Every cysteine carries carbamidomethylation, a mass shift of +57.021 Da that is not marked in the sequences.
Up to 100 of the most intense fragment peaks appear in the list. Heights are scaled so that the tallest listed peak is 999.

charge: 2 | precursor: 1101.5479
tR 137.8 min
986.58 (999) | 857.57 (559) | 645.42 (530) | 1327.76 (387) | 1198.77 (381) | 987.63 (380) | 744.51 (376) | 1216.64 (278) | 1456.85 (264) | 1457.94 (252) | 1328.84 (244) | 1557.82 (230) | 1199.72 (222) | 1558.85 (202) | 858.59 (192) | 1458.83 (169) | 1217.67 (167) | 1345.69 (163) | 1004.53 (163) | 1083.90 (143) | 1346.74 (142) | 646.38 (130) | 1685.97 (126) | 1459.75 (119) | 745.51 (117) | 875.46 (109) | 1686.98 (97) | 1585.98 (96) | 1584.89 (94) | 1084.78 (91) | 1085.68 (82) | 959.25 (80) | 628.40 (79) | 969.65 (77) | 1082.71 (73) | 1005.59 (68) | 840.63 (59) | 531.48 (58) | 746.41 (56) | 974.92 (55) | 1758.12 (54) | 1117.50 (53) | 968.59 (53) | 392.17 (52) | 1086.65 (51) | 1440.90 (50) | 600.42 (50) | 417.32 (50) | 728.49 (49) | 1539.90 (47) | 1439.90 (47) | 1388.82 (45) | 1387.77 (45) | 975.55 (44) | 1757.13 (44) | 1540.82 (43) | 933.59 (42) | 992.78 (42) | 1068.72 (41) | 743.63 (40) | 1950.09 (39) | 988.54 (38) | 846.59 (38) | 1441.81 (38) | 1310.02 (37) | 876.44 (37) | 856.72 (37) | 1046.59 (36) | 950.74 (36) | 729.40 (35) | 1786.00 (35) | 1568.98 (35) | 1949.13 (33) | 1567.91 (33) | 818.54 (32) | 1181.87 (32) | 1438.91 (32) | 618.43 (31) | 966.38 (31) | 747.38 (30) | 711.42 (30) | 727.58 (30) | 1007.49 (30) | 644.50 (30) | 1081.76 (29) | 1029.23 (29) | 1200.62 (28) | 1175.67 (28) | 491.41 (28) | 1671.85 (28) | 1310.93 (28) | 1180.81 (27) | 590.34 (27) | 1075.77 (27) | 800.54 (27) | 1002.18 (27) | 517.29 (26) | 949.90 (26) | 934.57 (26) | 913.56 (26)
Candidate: AVDCATQEEVIELVNNYVK[Label:13C(6)15N(2)]
Posterior probability: 0.99
Close rivals: none
Mods: a heavy SILAC label on K19; Formula: C88[13C]6H152N22[15N]2O34S; Calculated monoisotopic mass: 2201.0765 Da; Mass error: +2.1 ppm; Intensity explained: 79%; Observed mass: 2201.081 Da
Ions assigned: 417.32 (y3), 517.29 (b5), 531.48 (y4), 590.34 (a6), 618.43 (b6), 628.40 (y5-NH3), 645.42 (y5), 646.38 (y5 isotope), 728.49 (b7-H2O), 744.51 (y6), 745.51 (y6 isotope), 746.41 (b7), 747.38 (b7 isotope), 840.63 (y7-NH3), 857.57 (y7), 858.59 (y7 isotope), 875.46 (b8), 876.44 (b8 isotope), 959.25 (y16^2+), 968.59 (y8-H2O), 969.65 (y8-NH3), 986.58 (y8), 987.63 (y8 isotope), 1004.53 (b9), 1005.59 (b9 isotope), 1081.76 (y9-H2O), 1082.71 (y9-NH3), 1180.81 (y10-H2O), 1198.77 (y10), 1199.72 (y10 isotope), 1216.64 (b11), 1217.67 (b11 isotope), 1327.76 (y11), 1328.84 (y11 isotope), 1345.69 (b12), 1346.74 (b12 isotope), 1438.91 (y12-H2O), 1439.90 (y12-NH3), 1456.85 (y12), 1457.94 (y12 isotope), 1539.90 (b14-H2O), 1557.82 (b14), 1558.85 (b14 isotope), 1567.91 (y13-NH3), 1568.98 (y13-NH3 isotope), 1584.89 (y13), 1585.98 (y13 isotope), 1671.85 (b15), 1685.97 (y14), 1686.98 (y14 isotope), 1757.13 (y15), 1758.12 (y15 isotope), 1786.00 (b16)

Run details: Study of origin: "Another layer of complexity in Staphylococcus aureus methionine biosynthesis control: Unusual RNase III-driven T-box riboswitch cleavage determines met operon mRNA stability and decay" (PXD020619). Organism(s): Staphylococcus aureus subsp. aureus str. Newman. Proteins were digested with trypsin. Fragmentation method: CID. Fragment masses are of low resolution, good to about 0.5 m/z.